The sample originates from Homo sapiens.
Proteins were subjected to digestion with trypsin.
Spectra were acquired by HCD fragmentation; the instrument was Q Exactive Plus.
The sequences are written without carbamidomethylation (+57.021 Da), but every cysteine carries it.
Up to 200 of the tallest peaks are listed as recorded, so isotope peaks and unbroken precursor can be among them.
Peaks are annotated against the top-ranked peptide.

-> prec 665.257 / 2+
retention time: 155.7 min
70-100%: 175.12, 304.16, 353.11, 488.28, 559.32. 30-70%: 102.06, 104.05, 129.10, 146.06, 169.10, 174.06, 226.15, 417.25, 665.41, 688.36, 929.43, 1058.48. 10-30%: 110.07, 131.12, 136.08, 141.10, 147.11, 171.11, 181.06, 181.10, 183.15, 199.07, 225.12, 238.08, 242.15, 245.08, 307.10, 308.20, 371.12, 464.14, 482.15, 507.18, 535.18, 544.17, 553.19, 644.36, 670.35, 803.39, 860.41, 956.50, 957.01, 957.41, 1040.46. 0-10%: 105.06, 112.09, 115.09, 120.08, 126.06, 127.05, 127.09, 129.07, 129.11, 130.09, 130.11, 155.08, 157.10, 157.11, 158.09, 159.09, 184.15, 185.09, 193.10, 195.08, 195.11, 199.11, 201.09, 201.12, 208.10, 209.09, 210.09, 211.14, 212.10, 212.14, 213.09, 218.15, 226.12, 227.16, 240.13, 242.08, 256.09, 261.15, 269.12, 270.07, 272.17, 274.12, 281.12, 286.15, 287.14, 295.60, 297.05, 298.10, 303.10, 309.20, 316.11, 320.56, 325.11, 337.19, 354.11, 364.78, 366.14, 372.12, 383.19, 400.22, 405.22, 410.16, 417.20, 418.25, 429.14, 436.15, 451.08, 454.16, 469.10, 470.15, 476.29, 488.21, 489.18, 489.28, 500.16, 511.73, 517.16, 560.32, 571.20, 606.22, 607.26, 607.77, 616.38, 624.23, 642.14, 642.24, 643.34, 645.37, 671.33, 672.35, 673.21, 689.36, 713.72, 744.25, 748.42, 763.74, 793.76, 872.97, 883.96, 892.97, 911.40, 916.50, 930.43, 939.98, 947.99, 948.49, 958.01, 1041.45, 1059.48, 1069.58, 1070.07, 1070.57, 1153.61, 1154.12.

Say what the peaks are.
175.12: y1, 304.16: y2, 417.25: y3, 488.28: y4, 559.32: y5, 688.36: y6, 803.39: y7, 860.41: y8, 174.06: b1, 303.10: b2, 642.14: b5, 157.11: y1-H2O, 158.09: y1-NH3, 286.15: y2-H2O, 287.14: y2-NH3, 400.22: y3-NH3, 670.35: y6-H2O, 671.33: y6-NH3, 929.43: y9-H3PO4, 1058.48: y10-H3PO4, 429.14: b4-H3PO4, 544.17: b5-H3PO4, 673.21: b6-H3PO4, 744.25: b7-H3PO4, 146.06: a1, 201.09: int EA, 245.08: int DE, 297.05: int ES(ph), 298.10: int DEA-H2O, 316.11: int DEA, 469.10: int ES(ph)GD, 102.06: E immonium, 104.05: M immonium, 112.09: R-NH3 immonium, 105.06: M immonium 13C, 418.25: y3 13C, 489.28: y4 13C, 560.32: y5 13C, 930.43: y9-H3PO4 13C, 1059.48: y10-H3PO4 13C

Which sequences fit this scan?
1. (ac)-MES(ph)GDEAAIER - 99%

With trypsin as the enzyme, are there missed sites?
No, none.

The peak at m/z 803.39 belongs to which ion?
m/z 803.39: y7, the last 7 residues (DEAAIER), charge 1+.

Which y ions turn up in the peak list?
y1, y2, y3, y4, y5, y6, y7 and y8.